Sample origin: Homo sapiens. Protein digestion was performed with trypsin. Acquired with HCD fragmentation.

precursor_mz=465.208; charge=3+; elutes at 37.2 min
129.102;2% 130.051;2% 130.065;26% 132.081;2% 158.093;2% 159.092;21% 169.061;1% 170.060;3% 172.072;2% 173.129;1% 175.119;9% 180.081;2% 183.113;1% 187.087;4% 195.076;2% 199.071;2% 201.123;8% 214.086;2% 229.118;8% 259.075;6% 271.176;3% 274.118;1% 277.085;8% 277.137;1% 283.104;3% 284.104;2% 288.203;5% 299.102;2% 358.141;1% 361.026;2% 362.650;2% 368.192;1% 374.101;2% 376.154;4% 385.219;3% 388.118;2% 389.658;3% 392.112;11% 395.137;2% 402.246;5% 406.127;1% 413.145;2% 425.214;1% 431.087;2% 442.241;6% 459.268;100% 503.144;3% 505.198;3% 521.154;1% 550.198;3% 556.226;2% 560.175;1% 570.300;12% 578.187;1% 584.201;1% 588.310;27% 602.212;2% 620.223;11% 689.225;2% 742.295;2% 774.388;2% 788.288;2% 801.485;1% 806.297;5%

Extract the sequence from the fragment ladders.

Precursor neutral mass is 1392.602 Da (m/z 465.208, charge state 3+).

y series | from C-terminus | start H2O + H+ (19.018):
y1 175.119: +156.101 = R
y2 288.203: +113.084 = L/I
y3 402.246: +114.043 = N
y4 459.268: +57.022 = G
y5 588.310: +129.042 = E
y6 774.388: +186.078 = W
MH+ minus the last y ion: 619.22 = a gap that this step does not resolve

b series | from N-terminus | start H+ (1.007):
b2 229.118: +228.111 = a gap that could be D + L/I, or E + V, or M + P
b3 376.154: +147.036 = M(+15.99)
b4 505.198: +129.044 = E
b5 620.223: +115.025 = D
b6 806.297: +186.074 = W

Putting the steps together: {228.111}M[Oxidation]EDWEGNLR. This is not a full sequence. L is written for L/I.

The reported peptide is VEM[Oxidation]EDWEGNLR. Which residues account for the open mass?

228.111: VE, 228.111 by calculation
Its calculated mass is 1392.598 Da, and the precursor gives 1392.602.

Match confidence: near certain, 99%
Assigned peaks: y1-NH3+ (158.09); W immonium (159.09); int GN (172.07); y1+ (175.12); a2+ (201.12); b2+ (229.12); int EM[Oxidation]-H2O (259.08); y2-NH3+ (271.18); int EM[Oxidation] (277.09); y2+ (288.20); b3-H2O+ (358.14); int M[Oxidation]ED-H2O (374.10); b3+ (376.15); y3-NH3+ (385.22); int EM[Oxidation]E-H2O (388.12); int M[Oxidation]ED (392.11); y3+ (402.25); int EM[Oxidation]E (406.13); y4-NH3+ (442.24); y4+ (459.27); b4+ (505.20); int EM[Oxidation]ED (521.15); b5-CH4SO+ (556.23); y5-H2O+ (570.30); y5+ (588.31); b5-H2O+ (602.21); b5+ (620.22); y6+ (774.39); b6-H2O+ (788.29); b6+ (806.30)